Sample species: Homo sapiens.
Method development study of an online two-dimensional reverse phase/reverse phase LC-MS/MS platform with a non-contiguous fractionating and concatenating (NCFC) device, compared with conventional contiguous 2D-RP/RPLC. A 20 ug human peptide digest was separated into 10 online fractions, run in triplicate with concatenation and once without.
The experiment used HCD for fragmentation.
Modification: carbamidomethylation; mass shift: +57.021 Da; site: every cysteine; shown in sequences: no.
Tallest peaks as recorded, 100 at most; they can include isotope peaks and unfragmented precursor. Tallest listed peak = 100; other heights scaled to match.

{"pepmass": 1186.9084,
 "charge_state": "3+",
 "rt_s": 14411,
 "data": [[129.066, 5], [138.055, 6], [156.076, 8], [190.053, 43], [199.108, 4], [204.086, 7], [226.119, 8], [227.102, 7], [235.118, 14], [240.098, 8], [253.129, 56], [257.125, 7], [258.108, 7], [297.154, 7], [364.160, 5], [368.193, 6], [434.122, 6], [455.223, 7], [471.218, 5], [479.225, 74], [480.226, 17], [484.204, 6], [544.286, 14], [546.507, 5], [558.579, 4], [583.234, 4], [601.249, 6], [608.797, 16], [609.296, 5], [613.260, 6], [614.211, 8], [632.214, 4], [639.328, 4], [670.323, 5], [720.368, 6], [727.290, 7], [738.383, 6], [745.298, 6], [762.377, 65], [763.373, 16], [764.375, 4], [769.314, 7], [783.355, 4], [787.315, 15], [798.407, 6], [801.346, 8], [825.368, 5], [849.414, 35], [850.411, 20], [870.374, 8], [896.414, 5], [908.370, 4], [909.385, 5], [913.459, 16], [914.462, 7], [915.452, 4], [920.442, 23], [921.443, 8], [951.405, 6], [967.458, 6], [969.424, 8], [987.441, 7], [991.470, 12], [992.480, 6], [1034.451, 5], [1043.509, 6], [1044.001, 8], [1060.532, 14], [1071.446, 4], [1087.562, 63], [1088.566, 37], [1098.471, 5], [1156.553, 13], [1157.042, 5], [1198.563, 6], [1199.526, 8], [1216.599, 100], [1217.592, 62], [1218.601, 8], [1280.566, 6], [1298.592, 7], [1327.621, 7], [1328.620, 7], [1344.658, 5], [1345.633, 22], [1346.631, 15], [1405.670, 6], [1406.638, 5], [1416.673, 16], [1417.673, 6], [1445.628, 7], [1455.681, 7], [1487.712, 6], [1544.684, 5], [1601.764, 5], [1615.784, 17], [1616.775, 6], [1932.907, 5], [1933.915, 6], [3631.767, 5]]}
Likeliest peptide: EQVDEWTVETVEVVNSLQQQPQAASPSVPEPH isolated at M+1
Conf.: tentative
Close rivals: EQVDEWTVETVEVVNSLQQQ(+0.98)PQAASPSVPEPH - doubtful
Either deamidation, or the instrument picked a heavier isotope.
Measured neutral mass: 3557.703 Da (M+1 peak)
Explained peaks, assuming the first: 156.076 is y1 | 199.108 is PE-28 internal | 226.119 is QP internal | 227.102 is PE internal | 235.118 is y2-18 | 240.098 is b2-18 | 253.129 is y2 | 257.125 is QQ internal | 258.108 is b2 | 297.154 is PQA internal | 364.160 is y3-18 | 368.193 is PQAA internal | 455.223 is PQAAS internal | 479.225 is y4 | 480.226 is y4 M+1 | 583.234 is b5-18 | 601.249 is b5 | 608.797 is y12^2 | 609.296 is y12^2 M+1 | 762.377 is y7 | 763.373 is y7 M+1 | 764.375 is y7 M+2 | 769.314 is b6-18 | 787.315 is b6 | 849.414 is y8 | 850.411 is y8 M+1 | 870.374 is b7-18 | 920.442 is y9 | 921.443 is y9 M+1 | 969.424 is b8-18 | 987.441 is b8 | 991.470 is y10 | 992.480 is y10 M+1 | 1098.471 is b9-18 | 1198.563 is y12-18 | 1199.526 is b10-18 | 1216.599 is y12 | 1217.592 is y12 M+1 | 1218.601 is y12 M+2 | 1298.592 is b11-18 | 1327.621 is y13-17 | 1328.620 is y13-17 M+1 | 1344.658 is y13 | 1445.628 is b12 | 1455.681 is y14-17 | 1544.684 is b13